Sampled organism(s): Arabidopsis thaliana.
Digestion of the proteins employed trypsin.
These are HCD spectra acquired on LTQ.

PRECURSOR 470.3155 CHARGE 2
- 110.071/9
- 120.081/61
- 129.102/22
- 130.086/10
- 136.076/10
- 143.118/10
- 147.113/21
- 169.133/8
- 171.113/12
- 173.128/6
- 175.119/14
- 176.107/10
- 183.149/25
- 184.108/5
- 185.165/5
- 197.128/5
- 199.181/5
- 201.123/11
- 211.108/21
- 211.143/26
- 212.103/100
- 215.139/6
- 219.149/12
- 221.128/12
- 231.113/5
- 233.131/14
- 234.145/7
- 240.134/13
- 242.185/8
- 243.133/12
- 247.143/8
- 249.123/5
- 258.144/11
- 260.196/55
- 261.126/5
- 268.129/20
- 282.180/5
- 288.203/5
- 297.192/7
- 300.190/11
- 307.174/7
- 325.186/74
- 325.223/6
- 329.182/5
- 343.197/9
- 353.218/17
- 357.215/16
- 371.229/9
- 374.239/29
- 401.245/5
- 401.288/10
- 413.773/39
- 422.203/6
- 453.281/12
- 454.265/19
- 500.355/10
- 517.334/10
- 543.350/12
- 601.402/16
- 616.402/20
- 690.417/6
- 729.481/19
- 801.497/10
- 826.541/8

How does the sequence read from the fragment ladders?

Precursor (2+) at m/z 470.3155: neutral mass 938.616 Da.

The y ladder begins at 19.018 (water plus a proton) and is read from the C-terminus:
y1 147.113: +128.095 = K
y2 234.145: +87.032 = S
y? 517.334: +283.189 = a gap (residues unknown)
y? 616.402: +99.068 = V
y? 729.481: +113.079 = L/I
y? 826.541: +97.060 = P
MH+ - last y ion: 113.08 = L/I

Sequence with mass gaps: LPLV<283.189>SK. L is written for L/I.

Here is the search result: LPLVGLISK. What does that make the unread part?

GLI accounts for the 283.189 gap (calc. 283.190).
The peptide's calculated mass is 938.616 Da.

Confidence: 99%
Fragment annotation:
413.773	y(8)++
211.143	b(2)
183.149	a(2)
129.102	y(1)-H2O
147.113	y(1)
616.402	y(6)
729.481	y(7)
300.190	y(6)-NH3++
517.334	y(5)
130.086	y(1)-NH3
826.541	y(8)
234.145	y(2)